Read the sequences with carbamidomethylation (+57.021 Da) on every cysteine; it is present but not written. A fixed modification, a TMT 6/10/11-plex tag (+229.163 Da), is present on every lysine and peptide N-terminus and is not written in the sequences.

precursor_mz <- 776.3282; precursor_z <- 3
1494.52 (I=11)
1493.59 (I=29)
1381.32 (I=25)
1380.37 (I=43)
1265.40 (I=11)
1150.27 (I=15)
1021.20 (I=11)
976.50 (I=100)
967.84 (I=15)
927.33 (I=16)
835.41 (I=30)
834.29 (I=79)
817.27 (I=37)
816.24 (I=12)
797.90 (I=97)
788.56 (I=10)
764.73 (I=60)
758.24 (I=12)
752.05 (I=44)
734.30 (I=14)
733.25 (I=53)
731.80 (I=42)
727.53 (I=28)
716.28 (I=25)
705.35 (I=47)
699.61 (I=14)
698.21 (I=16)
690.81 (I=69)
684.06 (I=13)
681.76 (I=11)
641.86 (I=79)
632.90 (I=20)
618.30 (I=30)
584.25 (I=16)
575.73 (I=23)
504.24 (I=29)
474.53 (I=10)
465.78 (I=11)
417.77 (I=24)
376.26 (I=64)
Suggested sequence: QAS(ph)DT(ph)EEDDITDNQK (very high)
Elemental formula: C82[13C]8H147N21[15N]2O44P2; Calculated monoisotopic mass: 2325.9657 Da; Mass error: -1.2 ppm; Bond coverage: 9 of 14; Protein match: Ubinuclein-2 (UBN2, Q6ZU65); Protein positions: 248-262; Organism: Homo sapiens; Observed mass: 2325.963 Da; Order taken from the database: Q1-E6
Marked peaks:
1494.52 (I=11) = b10 iso1
1493.59 (I=29) = b10
1381.32 (I=25) = b9 iso1
1380.37 (I=43) = b9
1265.40 (I=11) = b8
1150.27 (I=15) = b7
1021.20 (I=11) = b6
976.50 (I=100) = b14++
967.84 (I=15) = unknown
927.33 (I=16) = b14-H3PO4++
835.41 (I=30) = y5 iso1
834.29 (I=79) = y5
817.27 (I=37) = y12-H3PO4++ or y5-NH3
816.24 (I=12) = y5-H2O
797.90 (I=97) = b11++
788.56 (I=10) = unknown
764.73 (I=60) = unknown
758.24 (I=12) = unknown
752.05 (I=44) = unknown
734.30 (I=14) = y4 iso1
733.25 (I=53) = y4
731.80 (I=42) = unknown
727.53 (I=28) = unknown
716.28 (I=25) = y4-NH3
705.35 (I=47) = unknown
699.61 (I=14) = unknown
698.21 (I=16) = b10-H3PO4++
690.81 (I=69) = b9++
684.06 (I=13) = unknown
681.76 (I=11) = b9-H2O++
641.86 (I=79) = b9-H3PO4++
632.90 (I=20) = unknown
618.30 (I=30) = y3
584.25 (I=16) = b8-H3PO4++
575.73 (I=23) = b7++
504.24 (I=29) = y2
474.53 (I=10) = y6++
465.78 (I=11) = unknown
417.77 (I=24) = y5++
376.26 (I=64) = y1

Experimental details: The sample is from Homo sapiens. The sample: strain: HEK293T; material: cells; extract: phosphopeptide enrichment (Fe-NTA); fraction: 1. Protease: trypsin. The instrument was Orbitrap Fusion Lumos, and the fragmentation method was CID. Low-resolution MS/MS; allow 0.5 m/z on fragment masses.